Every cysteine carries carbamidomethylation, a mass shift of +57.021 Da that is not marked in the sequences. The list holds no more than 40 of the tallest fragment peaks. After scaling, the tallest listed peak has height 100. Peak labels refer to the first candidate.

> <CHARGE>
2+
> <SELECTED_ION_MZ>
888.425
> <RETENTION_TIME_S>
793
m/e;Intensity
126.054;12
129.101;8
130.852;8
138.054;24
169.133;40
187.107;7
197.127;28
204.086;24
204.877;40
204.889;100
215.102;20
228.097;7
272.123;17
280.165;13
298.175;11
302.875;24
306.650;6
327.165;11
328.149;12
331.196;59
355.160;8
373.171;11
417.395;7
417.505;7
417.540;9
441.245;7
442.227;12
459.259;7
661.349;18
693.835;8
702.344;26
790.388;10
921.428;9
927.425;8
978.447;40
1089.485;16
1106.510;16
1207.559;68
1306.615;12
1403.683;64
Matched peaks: 331.196 is y3 | 459.259 is y4 | 661.349 is y6 | 790.388 is y7 | 921.428 is y8 | 978.447 is y9 | 1106.510 is y10 | 1207.559 is y11 | 1306.615 is y12 | 1403.683 is y13 | 702.344 is y13 2+ | 215.102 is b2 | 272.123 is b3 | 373.171 is b4 | 129.101 is y1-H2O | 441.245 is y4-H2O | 442.227 is y4-NH3 | 1089.485 is y10-NH3 | 693.835 is y13-NH3 2+ | 355.160 is b4-H2O | 187.107 is a2 | 169.133 is internal-PV-CO | 197.127 is internal-PV | 280.165 is internal-TPV-H2O | 298.175 is internal-TPV | 327.165 is internal-TQP
Potential peptides:
  VDGTPVTQGMETTQPSK, probability 99%
Modifications: none
Matched intensity: 65%
Bond coverage: 12 of 16
Order not shown by the fragments: V1-D2, P15-K17

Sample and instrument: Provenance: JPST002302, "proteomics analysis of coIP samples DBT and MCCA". The sample material stems from Mus musculus. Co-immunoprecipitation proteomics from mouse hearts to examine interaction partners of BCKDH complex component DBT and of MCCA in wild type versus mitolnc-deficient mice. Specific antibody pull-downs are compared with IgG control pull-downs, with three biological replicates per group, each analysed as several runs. The sample: genotype: wild type; treatment: anti-DBT antibody pull-down. The proteins underwent trypsin digestion. The instrument in this experiment was Q Exactive; ions were fragmented by HCD.